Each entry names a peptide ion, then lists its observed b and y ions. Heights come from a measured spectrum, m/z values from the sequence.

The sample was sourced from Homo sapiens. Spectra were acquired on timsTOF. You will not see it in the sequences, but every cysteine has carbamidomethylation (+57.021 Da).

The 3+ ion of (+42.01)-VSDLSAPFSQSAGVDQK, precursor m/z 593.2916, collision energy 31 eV
344.145 31 b3+
460.228 30 y9++
489.267 25 y4+
717.865 100 y14++
832.416 31 y8+
919.448 10 y9+

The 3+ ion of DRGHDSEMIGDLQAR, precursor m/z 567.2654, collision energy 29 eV
334.641 29 b6++
399.162 25 b7++
464.683 31 b8++
466.216 21 b4+
487.299 30 y4+
521.225 34 b9++
549.735 23 b10++
581.243 23 b5+
602.326 19 y5+
659.347 100 y6+
668.275 2 b6+
686.320 20 y12++
772.431 11 y7+
797.317 18 b7+
903.472 27 y8+
928.358 17 b8+

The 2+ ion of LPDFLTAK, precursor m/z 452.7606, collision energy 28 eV
211.144 34 b2+
319.198 79 y3+
432.282 59 y4+
473.239 28 b4+
579.350 78 y5+
586.324 73 b5+
694.377 100 y6+
791.430 34 y7+

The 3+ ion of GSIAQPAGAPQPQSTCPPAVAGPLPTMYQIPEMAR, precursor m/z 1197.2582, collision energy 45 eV
457.241 99 b5+
554.293 100 b6+
603.292 48 y5+
753.389 59 b9+
773.891 65 y13++
802.402 80 y14++
844.435 28 y7+
978.500 71 b11+
1007.498 20 y8+
1306.637 59 y24++
1336.639 47 y11+
1391.691 40 b15+
1546.776 49 y13+

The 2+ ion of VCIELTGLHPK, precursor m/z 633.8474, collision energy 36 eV
260.106 100 b2+
381.224 85 y3+
494.309 67 y4+
551.330 45 y5+
652.378 51 y6+
765.462 83 y7+
894.504 52 y8+
1007.588 26 y9+

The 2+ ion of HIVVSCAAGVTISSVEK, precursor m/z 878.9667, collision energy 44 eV
251.150 65 b2+
276.155 29 y2+
350.219 54 b3+
375.224 51 y3+
449.287 87 b4+
462.256 35 y4+
536.319 22 b5+
549.288 51 y5+
662.372 68 y6+
696.350 8 b6+
763.420 92 y7+
767.387 17 b7+
838.424 31 b8+
862.488 27 y8+
895.445 22 b9+
919.509 42 y9+
990.547 22 y10+
994.514 33 b10+
1061.584 100 y11+
1095.562 6 b11+
1208.646 46 b12+
1221.614 20 y12+
1308.646 39 y13+
1382.710 21 b14+
1407.715 32 y14+
1506.783 6 y15+

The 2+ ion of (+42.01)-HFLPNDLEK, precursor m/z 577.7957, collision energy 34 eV
276.155 43 y2+
440.229 23 b3+
504.266 22 y4+
618.309 41 y5+
715.362 100 y6+
879.436 40 b7+
1008.479 42 b8+

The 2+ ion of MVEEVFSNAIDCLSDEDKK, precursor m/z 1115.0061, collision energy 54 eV
360.159 82 b3+
489.201 67 b4+
588.270 100 b5+
735.338 62 b6+
822.370 32 b7+
936.413 72 b8+
1007.450 48 b9+
1109.478 54 y9+
1222.562 86 y10+
1235.561 50 b11+
1293.599 27 y11+
1407.642 54 y12+

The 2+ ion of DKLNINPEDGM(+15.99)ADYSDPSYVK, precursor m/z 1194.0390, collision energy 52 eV
593.329 26 y5+
698.383 100 b6+
795.388 26 y7+
958.452 33 y8+
1039.505 60 b9+